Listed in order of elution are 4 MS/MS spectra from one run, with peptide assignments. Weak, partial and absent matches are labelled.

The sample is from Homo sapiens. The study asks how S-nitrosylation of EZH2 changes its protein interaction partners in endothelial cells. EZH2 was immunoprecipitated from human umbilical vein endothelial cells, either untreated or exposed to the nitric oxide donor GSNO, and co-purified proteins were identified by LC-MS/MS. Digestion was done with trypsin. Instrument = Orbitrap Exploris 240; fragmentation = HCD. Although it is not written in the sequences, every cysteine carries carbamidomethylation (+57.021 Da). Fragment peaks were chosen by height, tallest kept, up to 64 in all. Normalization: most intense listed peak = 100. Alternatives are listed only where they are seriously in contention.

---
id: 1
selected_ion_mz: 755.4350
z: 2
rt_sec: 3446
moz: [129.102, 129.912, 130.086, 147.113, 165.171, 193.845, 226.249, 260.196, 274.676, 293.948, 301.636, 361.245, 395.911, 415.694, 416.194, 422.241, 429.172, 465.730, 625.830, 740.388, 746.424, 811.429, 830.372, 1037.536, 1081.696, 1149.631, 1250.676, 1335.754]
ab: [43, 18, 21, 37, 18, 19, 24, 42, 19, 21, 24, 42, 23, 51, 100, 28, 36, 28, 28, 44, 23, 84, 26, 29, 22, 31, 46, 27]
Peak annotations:
147.113: y1 +K
260.196: y2 +L
361.245: y3 +T
1081.696: y11
429.172: b3 +[Formyl]-RED
740.388: b6 +LVV
811.429: b7 +A
1149.631: b11
1250.676: b12 +T
625.830: b12++
129.102: y1-H2O
130.086: y1-NH3
746.424: precursor-H2O++
Top candidate: [Formyl]-REDLVVAPAGITLK
Certainty: very low

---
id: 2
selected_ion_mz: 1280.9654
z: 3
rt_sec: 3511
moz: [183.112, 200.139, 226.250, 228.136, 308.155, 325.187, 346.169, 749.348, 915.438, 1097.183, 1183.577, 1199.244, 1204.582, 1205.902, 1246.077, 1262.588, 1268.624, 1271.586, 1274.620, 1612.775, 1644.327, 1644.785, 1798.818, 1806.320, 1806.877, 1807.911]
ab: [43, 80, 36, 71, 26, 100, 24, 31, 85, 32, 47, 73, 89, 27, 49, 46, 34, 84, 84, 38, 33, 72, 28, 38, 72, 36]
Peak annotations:
915.438: y8
1246.077: y23++
1644.785: y30++
1806.877: y33++ +PLN
228.136: b2 +QV
325.187: b3 +P
1612.775: y30-CH4SO++
1204.582: b11-NH3
200.139: a2
1274.620: precursor-H2O+++
Top candidate: QVPLNPDLN[Deamidated]QTKPGNFPSLAVSSNEFEPSNSHM[Oxidation]VK with an M+1 precursor
Certainty: very low
Other candidates: QVPLNPDLNQTKPGNFPSLAVSSNEFEPSNSHM[Oxidation]VK with an M+2 precursor [very low]; QVPLNPDLNQ[Deamidated]TKPGNFPSLAVSSNEFEPSNSHM[Oxidation]VK with an M+1 precursor [very low]

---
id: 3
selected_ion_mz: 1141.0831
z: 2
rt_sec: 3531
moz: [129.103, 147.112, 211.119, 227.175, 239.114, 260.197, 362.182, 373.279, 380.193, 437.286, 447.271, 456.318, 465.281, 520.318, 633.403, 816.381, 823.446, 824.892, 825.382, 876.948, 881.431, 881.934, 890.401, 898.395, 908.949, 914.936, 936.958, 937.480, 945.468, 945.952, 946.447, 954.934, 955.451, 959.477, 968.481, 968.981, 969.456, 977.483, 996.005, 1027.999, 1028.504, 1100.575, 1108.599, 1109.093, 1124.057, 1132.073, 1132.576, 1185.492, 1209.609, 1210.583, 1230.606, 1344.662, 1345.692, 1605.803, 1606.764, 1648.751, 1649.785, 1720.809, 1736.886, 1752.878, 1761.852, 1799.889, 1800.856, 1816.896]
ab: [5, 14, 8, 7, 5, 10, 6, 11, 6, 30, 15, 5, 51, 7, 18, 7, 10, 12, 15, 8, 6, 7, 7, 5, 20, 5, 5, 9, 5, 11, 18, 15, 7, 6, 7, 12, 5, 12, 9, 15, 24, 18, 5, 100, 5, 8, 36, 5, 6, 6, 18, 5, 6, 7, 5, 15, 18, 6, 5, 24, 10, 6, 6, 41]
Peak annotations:
147.112: y1 +K
260.197: y2 +I
373.279: y3 +L
520.318: y4 +M[Oxidation]
633.403: y5 +I
959.477: y8 +D[Dehydrated]ND
1344.662: y12
1605.803: y14 +FN
1816.896: y16 +PN
908.949: y16++
977.483: y17++ +H
1027.999: y18++ +T
227.175: b2 +II
465.281: b4 +TH
823.446: b7 +PNF
937.480: b8 +N
1209.609: b11 +GNT
1648.751: b15
824.892: b15++
1761.852: b16 +I
881.431: b16++
954.934: b17++ +M[Oxidation]
129.103: y1-H2O
456.318: y4-CH4SO
1799.889: y16-NH3
876.948: y16-CH4SO++
968.481: y17-H2O++
968.981: y17-NH3++
996.005: y18-CH4SO++
447.271: b4-H2O
816.381: b15-NH3++
945.952: b17-H2O++
946.447: b17-NH3++
437.286: a4
1109.093: precursor-CH4SO++
1132.073: precursor-H2O++
1132.576: precursor-NH3++
211.119: internal TH-CO
239.114: internal TH
881.934: b16++ isotope
1028.504: y18++ isotope
Top candidate: IITHPNFNGNTLD[Dehydrated]NDIM[Oxidation]LIK
Certainty: low
Other candidates: IITHPNFNGNTLDND[Dehydrated]IM[Oxidation]LIK [low]

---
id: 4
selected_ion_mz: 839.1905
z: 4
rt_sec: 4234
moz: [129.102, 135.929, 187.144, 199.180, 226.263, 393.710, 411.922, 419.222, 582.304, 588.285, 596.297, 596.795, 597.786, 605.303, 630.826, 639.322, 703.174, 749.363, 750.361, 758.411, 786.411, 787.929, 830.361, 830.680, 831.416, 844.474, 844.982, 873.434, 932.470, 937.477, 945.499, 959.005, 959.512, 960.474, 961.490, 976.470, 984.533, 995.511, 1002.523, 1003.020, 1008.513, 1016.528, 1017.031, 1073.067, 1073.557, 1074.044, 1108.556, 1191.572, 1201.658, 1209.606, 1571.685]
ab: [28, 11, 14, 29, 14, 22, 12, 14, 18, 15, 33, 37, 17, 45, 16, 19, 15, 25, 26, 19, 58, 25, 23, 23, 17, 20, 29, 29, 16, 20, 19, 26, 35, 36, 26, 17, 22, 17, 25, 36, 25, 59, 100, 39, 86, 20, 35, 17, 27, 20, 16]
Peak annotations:
786.411: y7
393.710: y7++
873.434: y8 +S
960.474: y9 +S
1073.557: y10 +L
1201.658: y11 +K
787.929: y14++ +M[Oxidation]LI
844.474: y15++ +I
959.005: y17++ +ND
1016.528: y18++ +D
1073.067: y19++ +L
937.477: b8
1108.556: b10 +GN
1209.606: b11 +T
605.303: b11++
596.297: b11-H2O++
596.795: b11-NH3++
199.180: a2
844.982: y15++ isotope
959.512: y17++ isotope
1017.031: y18++ isotope
Top candidate: IITHPNFNGNTLDNDIM[Oxidation]LIKLSSPATLNS[Formyl]R
Certainty: very low
Other candidates: IITHPNFNGNTLDNDIM[Oxidation]LIKLSSPAT[Formyl]LNSR [very low]